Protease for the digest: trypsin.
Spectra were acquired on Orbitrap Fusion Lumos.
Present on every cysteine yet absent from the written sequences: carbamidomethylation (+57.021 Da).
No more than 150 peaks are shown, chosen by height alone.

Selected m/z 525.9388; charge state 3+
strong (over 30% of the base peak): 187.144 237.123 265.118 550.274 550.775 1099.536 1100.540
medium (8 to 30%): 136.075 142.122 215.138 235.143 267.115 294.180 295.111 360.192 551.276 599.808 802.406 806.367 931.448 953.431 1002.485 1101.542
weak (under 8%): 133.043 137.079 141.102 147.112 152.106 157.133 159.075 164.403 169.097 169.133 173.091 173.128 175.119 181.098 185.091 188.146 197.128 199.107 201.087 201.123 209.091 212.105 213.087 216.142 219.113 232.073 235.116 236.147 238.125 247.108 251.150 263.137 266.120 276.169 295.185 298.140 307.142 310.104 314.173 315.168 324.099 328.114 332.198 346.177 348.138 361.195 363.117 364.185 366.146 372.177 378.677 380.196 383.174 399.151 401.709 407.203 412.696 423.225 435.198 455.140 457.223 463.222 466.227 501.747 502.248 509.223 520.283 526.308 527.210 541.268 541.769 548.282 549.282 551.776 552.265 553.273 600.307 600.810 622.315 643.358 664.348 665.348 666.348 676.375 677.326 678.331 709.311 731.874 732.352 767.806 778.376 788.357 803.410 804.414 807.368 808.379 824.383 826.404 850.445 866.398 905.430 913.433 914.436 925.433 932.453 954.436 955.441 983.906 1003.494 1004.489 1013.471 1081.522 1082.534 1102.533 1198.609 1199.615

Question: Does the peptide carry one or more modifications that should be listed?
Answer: No.

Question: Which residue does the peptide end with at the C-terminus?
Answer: K = lysine.

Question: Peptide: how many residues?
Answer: It contains 13 residues.

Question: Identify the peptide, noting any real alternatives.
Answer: ITYVPAEHLEEFK
Assignment confidence: very high

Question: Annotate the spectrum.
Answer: 136.075 [Y immonium]; 137.079 [Y immonium iso1]; 141.102 [PA-CO internal]; 147.112 [y1]; 169.097 [PA internal]; 173.091 [AE-CO internal]; 187.144 [a2]; 188.146 [a2 iso1]; 197.128 [b2-H2O]; 201.087 [AE internal]; 215.138 [b2]; 216.142 [b2 iso1]; 235.143 [YV-CO internal]; 236.147 [YV-CO internal iso1]; 237.123 [TY-CO internal]; 238.125 [TY-CO internal iso1]; 247.108 [TY-H2O internal]; 251.150 [HL internal]; 263.137 [YV internal]; 265.118 [TY internal]; 266.120 [TY internal iso1]; 276.169 [y2-H2O]; 294.180 [y2]; 295.185 [y2 iso1]; 298.140 [PAE internal]; 346.177 [TYV-H2O internal]; 360.192 [b3-H2O]; 361.195 [b3-H2O iso1]; 364.185 [TYV internal]; 372.177 [LEE internal]; 401.709 [y6++]; 423.225 [y3]; 435.198 [PAEH internal]; 457.223 [y7-H2O++]; 466.227 [y7++]; 501.747 [y8++]; 502.248 [y8++ iso1]; 541.268 [y9-H2O++]; 541.769 [y9-H2O++ iso1]; 548.282 [PAEHL internal]; 549.282 [PAEHL internal iso1]; 550.274 [y9++]; 550.775 [y9++ iso1]; 551.276 [y9++ iso2]; 551.776 [y9++ iso3]; 552.265 [y4]; 553.273 [y4 iso1]; 599.808 [y10++]; 600.307 [y10++ iso1]; 600.810 [y10++ iso2]; 665.348 [y5]; 666.348 [y5 iso1]; 677.326 [PAEHLE internal]; 678.331 [PAEHLE internal iso1]; 802.406 [y6]; 803.410 [y6 iso1]; 804.414 [y6 iso2]; 913.433 [y7-H2O]; 914.436 [y7-H2O iso1]; 931.448 [y7]; 932.453 [y7 iso1]; 1002.485 [y8]; 1003.494 [y8 iso1]; 1004.489 [y8 iso2]; 1081.522 [y9-H2O]; 1082.534 [y9-H2O iso1]; 1099.536 [y9]; 1100.540 [y9 iso1]; 1101.542 [y9 iso2]; 1198.609 [y10]; 1199.615 [y10 iso1]

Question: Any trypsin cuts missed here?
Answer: None were missed.

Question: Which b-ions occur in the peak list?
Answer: b2.

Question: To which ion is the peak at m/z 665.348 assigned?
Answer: The m/z 665.348 peak is y5, meaning the last 5 residues (LEEFK), charge 1+.